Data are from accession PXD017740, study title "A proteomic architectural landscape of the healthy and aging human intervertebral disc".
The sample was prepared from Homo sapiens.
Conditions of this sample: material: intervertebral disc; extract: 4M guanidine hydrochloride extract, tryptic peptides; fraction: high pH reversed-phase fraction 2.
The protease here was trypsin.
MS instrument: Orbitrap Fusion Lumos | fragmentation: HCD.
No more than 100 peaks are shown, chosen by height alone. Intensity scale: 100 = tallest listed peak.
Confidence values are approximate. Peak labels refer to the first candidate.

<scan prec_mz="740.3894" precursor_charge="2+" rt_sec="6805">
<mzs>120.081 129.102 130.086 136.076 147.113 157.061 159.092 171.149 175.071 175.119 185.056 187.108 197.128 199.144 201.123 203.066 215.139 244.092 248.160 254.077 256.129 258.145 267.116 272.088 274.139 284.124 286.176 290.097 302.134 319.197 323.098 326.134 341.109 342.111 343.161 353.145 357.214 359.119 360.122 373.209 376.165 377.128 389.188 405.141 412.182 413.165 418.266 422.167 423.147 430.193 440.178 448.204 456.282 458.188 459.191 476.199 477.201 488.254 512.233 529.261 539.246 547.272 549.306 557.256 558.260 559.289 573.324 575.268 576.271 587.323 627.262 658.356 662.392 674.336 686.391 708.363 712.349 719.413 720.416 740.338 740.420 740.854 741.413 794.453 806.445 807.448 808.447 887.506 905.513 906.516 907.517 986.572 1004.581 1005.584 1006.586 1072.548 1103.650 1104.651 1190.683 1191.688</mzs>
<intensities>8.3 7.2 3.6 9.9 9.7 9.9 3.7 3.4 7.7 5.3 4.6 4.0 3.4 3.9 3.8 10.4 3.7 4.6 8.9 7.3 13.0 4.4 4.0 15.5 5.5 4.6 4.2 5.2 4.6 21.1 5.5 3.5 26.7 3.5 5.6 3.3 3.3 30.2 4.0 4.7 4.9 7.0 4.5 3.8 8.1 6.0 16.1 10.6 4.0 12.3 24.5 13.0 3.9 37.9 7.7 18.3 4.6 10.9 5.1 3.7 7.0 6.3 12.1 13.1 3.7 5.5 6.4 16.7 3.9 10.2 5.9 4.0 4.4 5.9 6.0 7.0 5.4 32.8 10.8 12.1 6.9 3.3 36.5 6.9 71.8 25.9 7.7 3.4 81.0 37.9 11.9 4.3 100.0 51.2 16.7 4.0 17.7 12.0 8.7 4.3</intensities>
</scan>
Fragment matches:
1004.581 y10+
905.513 y9+
806.445 y8+
1005.584 y10+ M+1
906.516 y9+ M+1
458.188 b5-H2O+
719.413 y7+
359.119 b4-H2O+
807.448 y8+ M+1
319.197 y3+
476.199 b5+
1103.650 y11+
575.268 b6+
1006.586 y10+ M+2
418.266 y4+
272.088 b3-H2O+
557.256 b6-H2O+
256.129 int SSV-H2O
448.204 a5+
549.306 y5+
1104.651 y11+ M+1
907.517 y9+ M+2
720.416 y7+ M+1
203.066 b2+
147.113 y1+
248.160 y2+
1190.683 y12+
808.447 y8+ M+2
175.071 a2+
459.191 b5-H2O+ M+1
129.102 y1-H2O+
377.128 b4+
547.272 a6+
674.336 b7+
274.139 int SSV
290.097 b3+
373.209 int SSVV
185.056 b2-H2O+
477.201 b5+ M+1
389.188 int SGLM
662.392 y6+
258.145 int SGL
1191.688 y12+ M+1
986.572 y10-H2O+
286.176 int SVV
187.108 int SV
360.122 b4-H2O+ M+1
199.144 int VV
576.271 b6+ M+1
558.260 b6-H2O+ M+1
130.086 y1-NH3+
887.506 y9-H2O+
171.149 int VV-CO
357.214 int VSGL
Hits:
- DSSSVVVSGLMVATK [0.99]
Theoretical neutral mass: 1478.7650 Da | Intensity explained: 71% | Backbone bonds with an ion: 13 of 14 | Source protein: Fibronectin (FN1, P02751) | Position in protein: 1864-1878 | Species: Homo sapiens | Peptide ends: one end was not made by the enzyme